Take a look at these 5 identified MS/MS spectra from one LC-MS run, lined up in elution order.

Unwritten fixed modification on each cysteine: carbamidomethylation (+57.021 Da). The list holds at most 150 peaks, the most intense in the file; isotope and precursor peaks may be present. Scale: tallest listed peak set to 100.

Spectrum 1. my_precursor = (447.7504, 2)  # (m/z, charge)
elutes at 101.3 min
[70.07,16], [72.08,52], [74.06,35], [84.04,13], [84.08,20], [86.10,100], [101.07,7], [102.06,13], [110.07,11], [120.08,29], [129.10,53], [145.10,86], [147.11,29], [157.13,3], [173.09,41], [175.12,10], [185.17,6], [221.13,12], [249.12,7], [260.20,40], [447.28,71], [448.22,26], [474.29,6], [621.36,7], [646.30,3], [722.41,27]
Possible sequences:
#1 TATFVDIK: almost certain, 99%
PTMs: none; Bonds covered: 5 of 7; Precursor neutral mass: 893.486 Da; Stretches of unproven order: T1-A2, V5-D6
Marked peaks:
- immonium V, 72.08
- a1, 74.06
- immonium K-NH3, 84.08
- immonium L/I, 86.10
- immonium F, 120.08
- y1-H2O, 129.10
- a2, 145.10
- y1, 147.11
- b2, 173.09
- int. TF-CO, 221.13
- int. TF, 249.12
- y2, 260.20
- y4, 474.29
- y5, 621.36
- y6, 722.41

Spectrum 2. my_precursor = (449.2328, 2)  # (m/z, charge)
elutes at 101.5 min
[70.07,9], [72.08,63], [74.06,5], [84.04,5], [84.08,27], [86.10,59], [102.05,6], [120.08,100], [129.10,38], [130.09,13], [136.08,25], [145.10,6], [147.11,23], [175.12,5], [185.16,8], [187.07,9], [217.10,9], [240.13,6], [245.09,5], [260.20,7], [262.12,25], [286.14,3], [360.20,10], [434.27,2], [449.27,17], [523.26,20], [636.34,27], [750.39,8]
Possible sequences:
#1 FNLYNAR: almost certain, 99%
PTMs: none; Bonds covered: 5 of 6; Precursor neutral mass: 896.451 Da; Stretches of unproven order: N5-A6
Marked peaks:
- immonium L/I, 86.10
- immonium F, 120.08
- immonium Y, 136.08
- y1, 175.12
- b2-NH3, 245.09
- b2, 262.12
- y3, 360.20
- y4, 523.26
- y5, 636.34
- y6, 750.39

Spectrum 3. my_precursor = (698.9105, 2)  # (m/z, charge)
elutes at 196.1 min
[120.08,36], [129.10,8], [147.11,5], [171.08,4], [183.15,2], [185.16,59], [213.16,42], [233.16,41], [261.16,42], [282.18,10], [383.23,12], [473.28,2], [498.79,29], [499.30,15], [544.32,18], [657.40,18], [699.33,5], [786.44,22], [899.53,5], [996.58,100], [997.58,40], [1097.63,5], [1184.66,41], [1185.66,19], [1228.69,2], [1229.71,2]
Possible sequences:
#1 VLSTPLEIAANLR: almost certain, 99%
PTMs: none; Bonds covered: 8 of 12; Precursor neutral mass: 1395.806 Da; Stretches of unproven order: V1-L2, A10-R13
Marked peaks:
- a2, 185.16
- b2, 213.16
- b3-H2O, 282.18
- b4-H2O, 383.23
- y4, 473.28
- y9++, 498.79
- y9++ isotope, 499.30
- y5, 544.32
- y6, 657.40
- y7, 786.44
- y8, 899.53
- y9, 996.58
- y9 isotope, 997.58
- y10, 1097.63
- y11, 1184.66
- y11 isotope, 1185.66

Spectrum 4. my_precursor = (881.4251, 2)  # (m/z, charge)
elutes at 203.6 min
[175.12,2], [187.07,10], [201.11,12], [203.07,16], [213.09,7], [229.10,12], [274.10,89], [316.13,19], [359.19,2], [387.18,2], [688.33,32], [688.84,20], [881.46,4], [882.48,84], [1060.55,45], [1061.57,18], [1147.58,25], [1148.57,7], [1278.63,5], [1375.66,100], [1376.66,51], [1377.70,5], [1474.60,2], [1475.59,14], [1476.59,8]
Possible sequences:
#1 SDALPMSPAEFEQALR: highly likely, 90%
PTMs: none; Bonds covered: 7 of 15; Precursor neutral mass: 1760.836 Da; Stretches of unproven order: S1-D2, P8-L15
Marked peaks:
- y1, 175.12
- int. DA, 187.07
- int. PM-CO, 201.11
- b2, 203.07
- int. PM, 229.10
- b3, 274.10
- int. PMS, 316.13
- a4, 359.19
- b4, 387.18
- y12++, 688.33
- y12++ isotope, 688.84
- y9, 1060.55
- y10, 1147.58
- y10 isotope, 1148.57
- y11, 1278.63
- y12, 1375.66
- y12 isotope, 1376.66

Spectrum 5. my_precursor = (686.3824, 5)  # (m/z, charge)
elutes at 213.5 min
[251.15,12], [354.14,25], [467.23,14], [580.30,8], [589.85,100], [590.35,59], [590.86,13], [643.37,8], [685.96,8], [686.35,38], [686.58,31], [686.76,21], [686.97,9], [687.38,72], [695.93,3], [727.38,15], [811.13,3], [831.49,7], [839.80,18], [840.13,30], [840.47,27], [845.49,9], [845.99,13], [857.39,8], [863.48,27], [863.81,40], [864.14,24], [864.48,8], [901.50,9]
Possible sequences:
#1 TDHILFIASGAFHLSKPSDLVPELQGRLPIR: highly likely, 90%
PTMs: none; Bonds covered: 9 of 30; Precursor neutral mass: 3426.876 Da; Stretches of unproven order: T1-H3, S9-K16, P17-D19, L20-V21, P22-R31
Marked peaks:
- int. HI, 251.15
- b3, 354.14
- b4, 467.23
- b5, 580.30
- y10++, 589.85
- y10++ isotope, 590.35
- y10++ 2nd isotope, 590.86
- y12++, 695.93
- b6, 727.38
- y23+++, 839.80
- y23+++ isotope, 840.13
- y23+++ 2nd isotope, 840.47
- y15++, 845.49
- y15++ isotope, 845.99
- y24+++, 863.48
- y24+++ isotope, 863.81
- y24+++ 2nd isotope, 864.14
- y24+++ 3rd isotope, 864.48

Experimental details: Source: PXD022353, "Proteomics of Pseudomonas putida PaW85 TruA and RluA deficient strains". The sample analysed here came from Pseudomonas putida KT2440. The study asks how loss of the tRNA pseudouridine synthases TruA or RluA changes the proteome of Pseudomonas putida, in relation to an elevated mutation frequency. Wild-type, truA deletion and rluA deletion strains were grown in three independent cultures each to mid-log phase and compared by label-free whole-cell proteomics. Sample details: strain: PaW85 (KT2440 isogenic); material: whole cells; genotype: truA deletion; medium: M9 glucose + casamino acids; time: mid-log phase. Enzyme: trypsin. Instrument of acquisition: LTQ Orbitrap XL.